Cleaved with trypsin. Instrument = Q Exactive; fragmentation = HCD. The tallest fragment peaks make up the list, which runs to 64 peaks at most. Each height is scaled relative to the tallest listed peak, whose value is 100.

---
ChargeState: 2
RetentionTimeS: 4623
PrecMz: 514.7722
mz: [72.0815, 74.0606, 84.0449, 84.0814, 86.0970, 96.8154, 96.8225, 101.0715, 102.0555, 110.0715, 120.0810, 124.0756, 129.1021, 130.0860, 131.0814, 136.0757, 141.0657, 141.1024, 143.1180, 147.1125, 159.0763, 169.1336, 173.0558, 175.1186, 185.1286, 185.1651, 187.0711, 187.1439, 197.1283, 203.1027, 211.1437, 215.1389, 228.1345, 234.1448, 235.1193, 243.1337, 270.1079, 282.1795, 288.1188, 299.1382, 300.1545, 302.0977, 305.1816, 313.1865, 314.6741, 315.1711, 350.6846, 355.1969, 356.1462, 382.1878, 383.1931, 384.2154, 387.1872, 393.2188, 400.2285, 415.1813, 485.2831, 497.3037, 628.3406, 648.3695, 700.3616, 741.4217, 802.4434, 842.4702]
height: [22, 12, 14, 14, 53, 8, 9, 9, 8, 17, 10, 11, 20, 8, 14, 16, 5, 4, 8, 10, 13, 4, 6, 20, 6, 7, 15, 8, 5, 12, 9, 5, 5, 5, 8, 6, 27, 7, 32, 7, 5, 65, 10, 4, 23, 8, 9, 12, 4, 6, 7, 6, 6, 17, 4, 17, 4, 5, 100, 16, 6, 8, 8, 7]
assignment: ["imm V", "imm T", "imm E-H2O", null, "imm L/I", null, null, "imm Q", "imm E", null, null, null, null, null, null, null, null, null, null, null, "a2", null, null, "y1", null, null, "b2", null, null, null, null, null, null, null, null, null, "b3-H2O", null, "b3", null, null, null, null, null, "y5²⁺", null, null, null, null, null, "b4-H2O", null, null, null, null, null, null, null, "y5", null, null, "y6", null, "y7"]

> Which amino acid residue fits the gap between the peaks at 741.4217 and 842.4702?
The two peaks differ by 101.0485; this matches threonine (T), residue mass 101.0477.

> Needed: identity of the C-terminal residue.
R, arginine.

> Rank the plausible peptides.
{"ADTLPQVER": 0.95}

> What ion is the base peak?
You are looking at y5 at m/z 628.3406, which corresponds to the last 5 residues (PQVER), charge 1+.

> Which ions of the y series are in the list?
y1, y5, y6 and y7.